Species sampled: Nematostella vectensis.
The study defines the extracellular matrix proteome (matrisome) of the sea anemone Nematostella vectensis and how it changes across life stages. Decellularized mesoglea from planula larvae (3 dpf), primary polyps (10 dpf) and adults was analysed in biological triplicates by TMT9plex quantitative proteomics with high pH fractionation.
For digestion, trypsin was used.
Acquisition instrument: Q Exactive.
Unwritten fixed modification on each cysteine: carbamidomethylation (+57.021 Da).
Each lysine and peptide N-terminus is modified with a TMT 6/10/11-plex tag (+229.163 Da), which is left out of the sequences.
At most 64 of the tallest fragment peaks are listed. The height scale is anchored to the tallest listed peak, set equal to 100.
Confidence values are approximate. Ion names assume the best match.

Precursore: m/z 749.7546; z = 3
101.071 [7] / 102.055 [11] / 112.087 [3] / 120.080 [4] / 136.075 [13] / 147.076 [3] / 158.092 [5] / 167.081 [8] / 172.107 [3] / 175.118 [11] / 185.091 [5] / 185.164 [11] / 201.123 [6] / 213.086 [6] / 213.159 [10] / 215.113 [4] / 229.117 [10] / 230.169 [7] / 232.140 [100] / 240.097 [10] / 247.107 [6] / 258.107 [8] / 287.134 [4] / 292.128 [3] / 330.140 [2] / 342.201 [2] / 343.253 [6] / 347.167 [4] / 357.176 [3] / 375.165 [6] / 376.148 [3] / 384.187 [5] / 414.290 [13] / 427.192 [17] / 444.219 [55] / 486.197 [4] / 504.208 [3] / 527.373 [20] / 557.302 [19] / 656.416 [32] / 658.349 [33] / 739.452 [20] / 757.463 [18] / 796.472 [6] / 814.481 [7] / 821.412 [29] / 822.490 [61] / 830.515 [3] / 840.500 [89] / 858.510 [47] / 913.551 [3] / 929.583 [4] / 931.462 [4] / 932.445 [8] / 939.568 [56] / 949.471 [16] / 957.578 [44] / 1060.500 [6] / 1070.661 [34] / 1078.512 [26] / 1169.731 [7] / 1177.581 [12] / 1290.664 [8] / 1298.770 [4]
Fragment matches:
  175.118 y1
  232.140 y2
  347.167 y3
  444.219 y4
  557.302 y5
  658.349 y6
  821.412 y7
  949.471 y8
  1078.512 y9
  1177.581 y10
  1290.664 y11
  343.253 b1
  414.290 b2
  527.373 b3
  656.416 b4
  757.463 b5
  858.510 b6
  957.578 b7
  1070.661 b8
  1169.731 b9
  1298.770 b10
  158.092 y1-NH3
  215.113 y2-NH3
  330.140 y3-NH3
  427.192 y4-NH3
  931.462 y8-H2O
  932.445 y8-NH3
  1060.500 y9-H2O
  739.452 b5-H2O
  840.500 b6-H2O
  939.568 b7-H2O
  830.515 a6
  929.583 a7
  185.091 int(PD-CO)
  185.164 int(VL-CO)
  201.123 int(TV)
  213.086 int(PD)
  213.159 int(VL)
  229.117 int(VE)
  240.097 int(EQ-H2O)
  258.107 int(EQ)
  292.128 int(QY)
  342.201 int(LVE)
  357.176 int(VEQ)
  101.071 immonium Q
  102.055 immonium E
  112.087 immonium R-NH3
  136.075 immonium Y
  230.169 whole tag
Top candidate: LALETTVLVEQYTLPDGR, probability 0.99
PTMs: only the fixed ones | Molecular formula: C98[13C]4H168N23[15N]O32 | Mass error: +2.6 ppm | Bond coverage: 17 of 17 | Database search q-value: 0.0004 | From protein: Uncharacterized protein (NEMVEDRAFT_v1g186733, A7S7W1) | Taxon: Nematostella vectensis | Observed mass: 2246.242 Da | Residues the ladder does not order: none